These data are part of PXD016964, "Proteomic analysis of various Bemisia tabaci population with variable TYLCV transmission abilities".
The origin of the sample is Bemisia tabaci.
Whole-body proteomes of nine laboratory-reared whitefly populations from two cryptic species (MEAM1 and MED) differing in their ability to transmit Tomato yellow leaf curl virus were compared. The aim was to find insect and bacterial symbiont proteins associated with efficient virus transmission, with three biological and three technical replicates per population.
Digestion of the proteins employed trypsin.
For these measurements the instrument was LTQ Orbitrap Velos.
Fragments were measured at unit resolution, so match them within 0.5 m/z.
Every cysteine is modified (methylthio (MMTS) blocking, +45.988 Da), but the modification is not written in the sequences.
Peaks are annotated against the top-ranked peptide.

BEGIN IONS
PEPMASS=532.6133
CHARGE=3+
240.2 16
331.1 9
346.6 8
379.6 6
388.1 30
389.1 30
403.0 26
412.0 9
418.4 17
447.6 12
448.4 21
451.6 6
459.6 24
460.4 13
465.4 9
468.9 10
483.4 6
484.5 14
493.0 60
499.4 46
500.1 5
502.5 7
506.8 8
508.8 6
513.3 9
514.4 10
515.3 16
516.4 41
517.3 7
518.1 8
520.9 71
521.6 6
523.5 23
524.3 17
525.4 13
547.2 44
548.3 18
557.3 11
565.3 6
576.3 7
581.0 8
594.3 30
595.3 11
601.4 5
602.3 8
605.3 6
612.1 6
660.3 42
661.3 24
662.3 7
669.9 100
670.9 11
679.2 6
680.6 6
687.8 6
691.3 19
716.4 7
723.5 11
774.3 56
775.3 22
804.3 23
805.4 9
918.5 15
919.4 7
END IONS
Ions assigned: {"y4": 418.4, "y5": 547.2, "y6": 660.3, "y7": 774.3, "y7++": 388.1, "y9++": 493.0, "y10++": 557.3, "y12++": 669.9, "b7++": 412.0, "b8++": 468.9, "b2-H2O": 240.2, "b5-H2O": 594.3, "b6-H2O": 691.3, "b8-H2O": 918.5, "b9-H2O++": 516.4, "b10-H2O++": 581.0, "b13-H2O++": 716.4, "y5 iso1": 548.3, "y6 iso1": 661.3, "y7 iso1": 775.3, "b8-H2O iso1": 919.4}
Rank 1: EKPQEPLNLEEAAK
Confidence: almost certain, 99%
Chemical formula: C69H114N18O25
Theoretical neutral mass: 1594.8203 Da
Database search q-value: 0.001
Precursor neutral mass: 1594.818 Da